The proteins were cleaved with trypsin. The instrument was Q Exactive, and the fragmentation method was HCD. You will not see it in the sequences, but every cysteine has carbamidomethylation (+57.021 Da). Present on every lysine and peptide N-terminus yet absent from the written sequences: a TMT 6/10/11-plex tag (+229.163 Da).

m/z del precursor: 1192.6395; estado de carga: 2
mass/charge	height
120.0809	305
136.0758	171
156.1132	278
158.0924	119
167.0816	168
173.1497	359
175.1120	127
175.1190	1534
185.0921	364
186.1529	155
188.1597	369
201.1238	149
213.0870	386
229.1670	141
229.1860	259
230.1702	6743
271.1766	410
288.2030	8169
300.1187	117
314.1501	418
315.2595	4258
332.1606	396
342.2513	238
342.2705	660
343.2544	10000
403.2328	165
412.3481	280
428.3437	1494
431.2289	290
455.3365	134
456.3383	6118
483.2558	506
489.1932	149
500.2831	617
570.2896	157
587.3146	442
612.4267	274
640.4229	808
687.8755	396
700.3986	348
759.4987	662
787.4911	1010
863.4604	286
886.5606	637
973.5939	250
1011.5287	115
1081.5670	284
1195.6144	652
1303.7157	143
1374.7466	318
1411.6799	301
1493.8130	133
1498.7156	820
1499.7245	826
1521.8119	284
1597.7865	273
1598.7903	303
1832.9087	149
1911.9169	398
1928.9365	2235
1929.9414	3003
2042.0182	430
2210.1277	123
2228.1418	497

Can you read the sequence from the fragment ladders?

Precursor m/z = 1192.6395, charge = 2+, neutral mass = 2383.264 Da.

y series, C-terminal end first, starting from the mass of water plus a proton (19.018):
y1 175.1190: +156.1012 = R
y2 288.2030: +113.0840 = L/I
y3 403.2328: +115.0298 = D
y4 500.2831: +97.0503 = P
y5 587.3146: +87.0315 = S
y6 700.3986: +113.0840 = L/I
y7 863.4604: +163.0618 = Y
y9 1081.5670: +218.1066 = possibly A + F (order not shown)
y10 1195.6144: +114.0474 = N
y12 1411.6799: +216.0655 = possibly D + T, or E + S (order not shown)
y13 1498.7156: +87.0357 = S
y14 1597.7865: +99.0709 = V
y ion 1928.9365: +331.1500 = an unresolved gap
y ion 2042.0182: +113.0817 = L/I
Subtract the last y ion from the whole peptide (MH+): 342.25 = L/I with the terminal +229.16

The b ions, taken from the N-terminus, build up from a proton (1.007):
b1 343.2544: +342.2471 = L/I with the terminal +229.16
b2 456.3383: +113.0839 = L/I
b4 640.4229: +184.0846 = possibly P + S (order not shown)
b5 787.4911: +147.0682 = F
b6 886.5606: +99.0695 = V
b7 973.5939: +87.0333 = S
b ion 1303.7157: +330.1218 = an unresolved gap
b ion 1374.7466: +71.0309 = A
b ion 1521.8119: +147.0653 = F

Result: LL(184.0846 Da)FVS(216.0655 Da)NAFYLSPDLR, incomplete where a mass is shown. L stands for leucine or isoleucine, which have the same mass.

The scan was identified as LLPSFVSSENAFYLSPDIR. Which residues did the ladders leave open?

184.0846: PS, 184.085 by calculation
216.0655: SE, 216.075 by calculation
Its calculated mass is 2383.263 Da, and the precursor gives 2383.264.

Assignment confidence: confident
Peak labels: 343.2544 (b1); 288.2030 (y2); 230.1702 (intact tag); 456.3383 (b2); 315.2595 (a1); 1929.9414 (y17+i); 1928.9365 (y17); 175.1190 (y1); 428.3437 (a2); 787.4911 (b5); 1499.7245 (y13+i); 1498.7156 (y13); 640.4229 (b4); 759.4987 (a5); 1195.6144 (y10); 886.5606 (b6); 500.2831 (y4); 483.2558 (y4-17); 587.3146 (y5); 2042.0182 (y18); 314.1501 (internal PSF-18); 271.1766 (y2-17); 1911.9169 (y17-17); 332.1606 (internal PSF); 213.0870 (internal PD); 185.0921 (internal PS); 700.3986 (y6); 1374.7466 (b11); 120.0809 (imm(F)); 1598.7903 (y14+i); 1411.6799 (y12); 431.2289 (internal PSFV); 863.4604 (y7); 1081.5670 (y9); 1521.8119 (b12); 612.4267 (a4); 1597.7865 (y14); 973.5939 (b7); 136.0758 (imm(Y)); 167.0816 (internal PS-18); 403.2328 (y3); 570.2896 (y5-17); 201.1238 (internal LS); 1303.7157 (b10); 1493.8130 (a12); 158.0924 (y1-17); 300.1187 (internal SPD)